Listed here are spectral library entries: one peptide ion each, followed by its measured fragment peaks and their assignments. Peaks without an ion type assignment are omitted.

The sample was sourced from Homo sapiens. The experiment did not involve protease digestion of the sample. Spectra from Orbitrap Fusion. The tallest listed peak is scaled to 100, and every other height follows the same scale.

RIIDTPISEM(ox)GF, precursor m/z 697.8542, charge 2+
m=120.081 i=5 Imm-F
m=166.087 i=2 y1+
m=223.108 i=2 y2+
m=348.707 i=1 b6++
m=370.143 i=5 y3+
m=383.277 i=1 b3+
m=498.305 i=9 b4+
m=586.218 i=6 y5+
m=586.798 i=2 b10++
m=599.352 i=12 b5+
m=615.313 i=3 b11++
m=689.343 i=3 precursor-NH3++
m=781.492 i=8 a7+
m=796.353 i=7 y7+
m=809.488 i=18 b7+
m=878.514 i=2 b8-H2O+
m=896.516 i=3 b8+
m=997.567 i=3 a9+
m=1025.566 i=9 b9+
m=1172.590 i=3 b10+
m=1394.699 i=100 precursor+
Reliability: firm, 99%

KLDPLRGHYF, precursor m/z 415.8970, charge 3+
m=110.071 i=2 Imm-H
m=120.080 i=9 Imm-F
m=136.075 i=18 Imm-Y
m=166.086 i=2 y1+
m=329.149 i=3 y2+
m=340.186 i=2 b3-NH3+
m=357.213 i=3 b3+
m=367.245 i=2 internal PLR
m=561.326 i=10 internal PLRGH
m=724.388 i=4 internal PLRGHY
m=889.467 i=20 y7+
m=889.534 i=2 a8+
m=900.505 i=4 b8-NH3+
m=917.532 i=9 b8+
m=1004.495 i=4 y8+
m=1080.595 i=6 b9+
m=1117.579 i=8 y9+
m=1245.674 i=100 precursor+
Reliability: firm, 99%